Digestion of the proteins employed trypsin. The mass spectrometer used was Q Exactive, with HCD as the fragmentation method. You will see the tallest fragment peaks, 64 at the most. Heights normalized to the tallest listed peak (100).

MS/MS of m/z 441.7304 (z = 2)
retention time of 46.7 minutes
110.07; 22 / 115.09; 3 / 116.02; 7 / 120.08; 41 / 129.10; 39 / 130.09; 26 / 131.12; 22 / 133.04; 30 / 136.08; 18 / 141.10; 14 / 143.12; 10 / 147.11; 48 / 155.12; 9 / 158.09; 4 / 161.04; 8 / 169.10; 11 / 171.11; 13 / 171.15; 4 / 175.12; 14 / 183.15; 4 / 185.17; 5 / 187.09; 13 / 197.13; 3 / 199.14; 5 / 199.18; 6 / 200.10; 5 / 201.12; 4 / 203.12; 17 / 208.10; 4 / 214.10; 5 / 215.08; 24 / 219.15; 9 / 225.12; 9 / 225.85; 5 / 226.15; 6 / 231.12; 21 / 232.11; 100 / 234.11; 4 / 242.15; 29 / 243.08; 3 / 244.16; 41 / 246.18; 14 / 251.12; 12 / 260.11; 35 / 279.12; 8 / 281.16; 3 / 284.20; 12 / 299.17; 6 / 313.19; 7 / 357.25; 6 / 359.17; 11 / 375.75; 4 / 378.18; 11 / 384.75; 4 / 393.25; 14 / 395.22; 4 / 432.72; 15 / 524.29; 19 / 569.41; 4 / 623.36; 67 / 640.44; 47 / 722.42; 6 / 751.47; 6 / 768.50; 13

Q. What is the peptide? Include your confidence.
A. C(cam)VVMFVK
Match probability: 0.99
Alternatives: none found

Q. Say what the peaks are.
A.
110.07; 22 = unknown / 115.09; 3 = unknown / 116.02; 7 = unknown / 120.08; 41 = F immonium / 129.10; 39 = y(1)-H2O / 130.09; 26 = y(1)-NH3 / 131.12; 22 = unknown / 133.04; 30 = a(1) / 136.08; 18 = unknown / 141.10; 14 = unknown / 143.12; 10 = unknown / 147.11; 48 = y(1) / 155.12; 9 = unknown / 158.09; 4 = unknown / 161.04; 8 = unknown / 169.10; 11 = unknown / 171.11; 13 = unknown / 171.15; 4 = VV-CO internal / 175.12; 14 = unknown / 183.15; 4 = unknown / 185.17; 5 = unknown / 187.09; 13 = unknown / 197.13; 3 = unknown / 199.14; 5 = VV internal / 199.18; 6 = unknown / 200.10; 5 = unknown / 201.12; 4 = unknown / 203.12; 17 = VM-CO internal / 208.10; 4 = unknown / 214.10; 5 = unknown / 215.08; 24 = unknown / 219.15; 9 = unknown / 225.12; 9 = unknown / 225.85; 5 = unknown / 226.15; 6 = unknown / 231.12; 21 = VM internal / 232.11; 100 = a(2) / 234.11; 4 = unknown / 242.15; 29 = unknown / 243.08; 3 = unknown / 244.16; 41 = unknown / 246.18; 14 = y(2) / 251.12; 12 = MF-CO internal / 260.11; 35 = b(2) / 279.12; 8 = MF internal / 281.16; 3 = unknown / 284.20; 12 = unknown / 299.17; 6 = unknown / 313.19; 7 = unknown / 357.25; 6 = unknown / 359.17; 11 = b(3) / 375.75; 4 = unknown / 378.18; 11 = VMF internal / 384.75; 4 = unknown / 393.25; 14 = y(3) / 395.22; 4 = unknown / 432.72; 15 = precursor-H2O 2+ / 524.29; 19 = y(4) / 569.41; 4 = unknown / 623.36; 67 = y(5) / 640.44; 47 = unknown / 722.42; 6 = y(6) / 751.47; 6 = unknown / 768.50; 13 = unknown